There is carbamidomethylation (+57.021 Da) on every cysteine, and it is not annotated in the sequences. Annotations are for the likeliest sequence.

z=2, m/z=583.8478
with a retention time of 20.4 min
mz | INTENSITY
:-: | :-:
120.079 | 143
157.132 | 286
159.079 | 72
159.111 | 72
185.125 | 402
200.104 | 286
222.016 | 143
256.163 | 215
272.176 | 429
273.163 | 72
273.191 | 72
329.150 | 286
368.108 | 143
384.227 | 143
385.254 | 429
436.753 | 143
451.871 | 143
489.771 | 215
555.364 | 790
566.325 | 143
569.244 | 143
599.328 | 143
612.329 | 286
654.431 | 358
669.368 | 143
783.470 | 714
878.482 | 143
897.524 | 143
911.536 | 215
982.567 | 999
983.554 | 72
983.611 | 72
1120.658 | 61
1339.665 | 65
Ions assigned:
- 272.176: y2
- 385.254: y3
- 555.364: y5
- 654.431: y6
- 783.470: y7
- 911.536: y8
- 982.567: y9
- 185.125: b2
- 256.163: b3
- 384.227: b4
- 612.329: b6
- 669.368: b7
- 878.482: b9-NH3
- 157.132: a2
- 200.104: AQ internal
Sequences that fit:
1. AIAQEVGIIPR [95%]
Modified residues: none | Formula: C52H91N15O15 | Theoretical neutral mass: 1165.6819 Da | Error: -0.7 ppm | Backbone bonds with an ion: 8 of 10

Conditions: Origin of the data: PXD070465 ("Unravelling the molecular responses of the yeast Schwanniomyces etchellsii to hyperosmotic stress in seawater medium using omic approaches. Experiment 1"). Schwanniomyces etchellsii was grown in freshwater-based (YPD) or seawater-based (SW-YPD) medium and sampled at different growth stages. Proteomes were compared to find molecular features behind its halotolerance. Sample details: organism: Schwanniomyces etchellsii; strain: CECT 11406; material: yeast cells. Digestion of the proteins employed trypsin. Instrument = TripleTOF 6600+.